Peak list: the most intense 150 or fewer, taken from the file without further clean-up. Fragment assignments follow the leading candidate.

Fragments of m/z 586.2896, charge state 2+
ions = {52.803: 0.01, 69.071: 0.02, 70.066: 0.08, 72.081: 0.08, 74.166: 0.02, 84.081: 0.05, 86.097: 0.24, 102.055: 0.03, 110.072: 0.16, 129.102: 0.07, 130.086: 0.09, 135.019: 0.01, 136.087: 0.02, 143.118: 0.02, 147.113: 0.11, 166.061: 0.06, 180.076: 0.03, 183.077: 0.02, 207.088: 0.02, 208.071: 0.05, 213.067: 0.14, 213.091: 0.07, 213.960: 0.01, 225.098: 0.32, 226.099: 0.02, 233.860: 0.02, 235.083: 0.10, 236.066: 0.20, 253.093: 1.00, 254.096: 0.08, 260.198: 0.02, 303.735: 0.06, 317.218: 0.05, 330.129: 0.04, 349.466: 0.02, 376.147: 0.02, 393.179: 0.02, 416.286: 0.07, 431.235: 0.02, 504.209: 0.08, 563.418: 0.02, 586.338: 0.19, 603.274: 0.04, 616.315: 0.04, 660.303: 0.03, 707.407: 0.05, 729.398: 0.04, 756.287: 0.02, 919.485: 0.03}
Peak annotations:
70.066 P immonium
72.081 V immonium
84.081 K-NH3 immonium
86.097 L/I immonium
110.072 H immonium
129.102 y1-H2O
130.086 y1-NH3
147.113 y1
225.098 a2
226.099 a2 isotope
235.083 b2-H2O
253.093 b2
254.096 b2 isotope
260.198 y2
317.218 y3
376.147 int PDY
416.286 y4
504.209 int PDYQ
603.274 int PDYQV
707.407 y6
756.287 b6
919.485 y8
Candidate: DHPDYQVGIK - 0.99
Mods: none
Precursor neutral mass: 1170.565 Da
Order not fixed by the main ion series: D1-H2, P3-D4, Y5-Q6

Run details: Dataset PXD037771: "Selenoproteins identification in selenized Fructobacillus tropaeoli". The sample was sourced from Fructobacillus tropaeoli. Recorded for this sample: strain: CRL 2034; material: cell-free extract; medium: MRSf; time: 24 h growth; extract: size-exclusion chromatography selenium peak fraction, trypsin digest. The proteins underwent trypsin digestion. Instrument = Q Exactive HF; fragmentation = HCD.